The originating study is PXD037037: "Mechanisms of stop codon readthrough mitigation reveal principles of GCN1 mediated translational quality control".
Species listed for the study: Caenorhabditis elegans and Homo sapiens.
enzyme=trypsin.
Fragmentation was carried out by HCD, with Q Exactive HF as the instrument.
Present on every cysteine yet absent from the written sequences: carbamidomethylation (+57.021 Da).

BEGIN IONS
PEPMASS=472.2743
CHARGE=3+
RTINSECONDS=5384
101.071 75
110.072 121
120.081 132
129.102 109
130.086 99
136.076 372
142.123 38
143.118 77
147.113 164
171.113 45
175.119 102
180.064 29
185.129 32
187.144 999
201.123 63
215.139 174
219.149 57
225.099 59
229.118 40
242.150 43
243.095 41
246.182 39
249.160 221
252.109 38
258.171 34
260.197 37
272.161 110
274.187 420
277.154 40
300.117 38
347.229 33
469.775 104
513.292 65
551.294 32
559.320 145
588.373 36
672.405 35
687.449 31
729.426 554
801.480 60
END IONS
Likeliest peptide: LYLSHNVLQTVK
Conf.: 0.99
Modified residues: none
Formula: C65H107N17O18
Theoretical neutral mass: 1413.7980 Da
Error: +2.2 ppm
Intensity explained: 32%
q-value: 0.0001
From protein: LRRCT domain-containing protein (lron-7, A0A4V0IJI7)
Species: Caenorhabditis elegans
Precursor neutral mass: 1413.801 Da
Residues the ladder does not order: L1-Y2, L8-Q9
What each peak is:
m/z 147.11: y1
m/z 246.18: y2
m/z 347.23: y3
m/z 588.37: y5
m/z 687.45: y6
m/z 801.48: y7
m/z 469.78: y8++
m/z 513.29: y9++
m/z 277.15: b2
m/z 129.10: y1-H2O
m/z 130.09: y1-NH3
m/z 249.16: a2
m/z 101.07: imm(Q)
m/z 110.07: imm(H)
m/z 136.08: imm(Y)